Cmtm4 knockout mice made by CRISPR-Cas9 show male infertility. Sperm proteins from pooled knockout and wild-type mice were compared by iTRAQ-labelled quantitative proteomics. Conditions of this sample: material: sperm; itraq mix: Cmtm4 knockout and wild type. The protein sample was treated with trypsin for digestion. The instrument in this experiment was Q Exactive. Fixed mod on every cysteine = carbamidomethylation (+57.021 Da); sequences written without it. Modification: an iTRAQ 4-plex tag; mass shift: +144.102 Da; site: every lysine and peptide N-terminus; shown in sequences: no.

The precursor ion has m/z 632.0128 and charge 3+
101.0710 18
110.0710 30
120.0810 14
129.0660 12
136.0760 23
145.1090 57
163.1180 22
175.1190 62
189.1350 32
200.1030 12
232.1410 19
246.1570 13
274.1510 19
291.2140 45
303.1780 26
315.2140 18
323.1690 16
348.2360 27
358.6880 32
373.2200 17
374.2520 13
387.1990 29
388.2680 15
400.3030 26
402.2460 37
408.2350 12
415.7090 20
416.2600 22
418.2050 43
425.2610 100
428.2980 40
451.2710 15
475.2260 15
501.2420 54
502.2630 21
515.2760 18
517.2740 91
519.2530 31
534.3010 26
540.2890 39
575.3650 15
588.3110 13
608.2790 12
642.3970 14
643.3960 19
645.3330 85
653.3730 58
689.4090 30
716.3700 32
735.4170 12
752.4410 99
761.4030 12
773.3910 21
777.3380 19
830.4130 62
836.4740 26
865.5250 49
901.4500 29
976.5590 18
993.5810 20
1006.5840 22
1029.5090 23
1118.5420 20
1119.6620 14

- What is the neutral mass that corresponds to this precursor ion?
  The value is 1893.017 Da, the product of (m/z − 1.00728) and 3.

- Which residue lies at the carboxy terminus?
  The residue is arginine (R).

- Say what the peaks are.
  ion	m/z
y3	425.2610
y6	752.4410
b4	517.2740
b5	645.3330
b8	830.4130
y1	175.1190
y5	653.3730
tag ion	145.1090
y7	865.5250
y4	540.2890
b3	402.2460
b6	716.3700
Imm-H	110.0710
b9	901.4500
b2	303.1780
b10	1029.5090
b7	773.3910
y8	993.5810
b1	232.1410
Imm-Q	101.0710
y8-NH3	976.5590
a3	374.2520
internal-QA	200.1030
y6-NH3	735.4170
y3-NH3	408.2350
internal-AG	129.0660

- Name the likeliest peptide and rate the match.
  SAVDQAGGAQIVIDHLR
Match confidence: confident
Not ruled out: none found

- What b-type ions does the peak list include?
  b1, b2, b3, b4, b5, b6, b7, b8, b9 and b10.

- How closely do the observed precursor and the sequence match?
  The theoretical value, m/z 632.0136, yields a relative error of -1.3 ppm.

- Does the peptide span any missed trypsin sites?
  The peptide contains none.

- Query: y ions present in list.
  y1, y3, y4, y5, y6, y7 and y8.